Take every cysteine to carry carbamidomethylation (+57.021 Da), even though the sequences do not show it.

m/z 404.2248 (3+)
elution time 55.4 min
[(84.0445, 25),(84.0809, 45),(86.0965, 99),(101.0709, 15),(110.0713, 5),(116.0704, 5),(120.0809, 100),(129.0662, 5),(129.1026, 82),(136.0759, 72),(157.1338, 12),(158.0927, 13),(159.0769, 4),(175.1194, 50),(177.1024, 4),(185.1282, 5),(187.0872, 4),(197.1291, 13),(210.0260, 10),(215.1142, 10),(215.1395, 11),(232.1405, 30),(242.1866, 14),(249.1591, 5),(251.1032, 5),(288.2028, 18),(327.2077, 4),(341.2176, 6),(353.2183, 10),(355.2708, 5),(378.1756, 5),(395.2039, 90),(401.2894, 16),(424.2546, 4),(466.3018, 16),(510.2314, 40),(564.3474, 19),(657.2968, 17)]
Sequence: LKLAQFDYGR (confidence 0.98)
Molecular formula: C56H87N15O15
Intensity explained: 73%
Bond coverage: 7 of 9
Measured neutral mass: 1209.653 Da
Residues whose order the peaks leave open: L1-K2, A4-Q5
Explained peaks:
[(84.0445, 25) imm(Q-NH3),(84.0809, 45) imm(K-NH3),(86.0965, 99) imm(L/I),(101.0709, 15) imm(Q),(110.0713, 5) unassigned,(116.0704, 5) unassigned,(120.0809, 100) imm(F),(129.0662, 5) unassigned,(129.1026, 82) unassigned,(136.0759, 72) imm(Y),(157.1338, 12) int LA-CO,(158.0927, 13) y1-NH3+,(159.0769, 4) unassigned,(175.1194, 50) y1+,(177.1024, 4) unassigned,(185.1282, 5) int LA,(187.0872, 4) unassigned,(197.1291, 13) unassigned,(210.0260, 10) unassigned,(215.1142, 10) y2-NH3+,(215.1395, 11) unassigned,(232.1405, 30) y2+,(242.1866, 14) b2+,(249.1591, 5) unassigned,(251.1032, 5) unassigned,(288.2028, 18) unassigned,(327.2077, 4) unassigned,(341.2176, 6) unassigned,(353.2183, 10) unassigned,(355.2708, 5) b3+,(378.1756, 5) y3-NH3+,(395.2039, 90) y3+,(401.2894, 16) unassigned,(424.2546, 4) unassigned,(466.3018, 16) unassigned,(510.2314, 40) y4+,(564.3474, 19) unassigned,(657.2968, 17) y5+]

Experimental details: Enzyme used for proteolysis: trypsin. Note that the instrument was Q Exactive.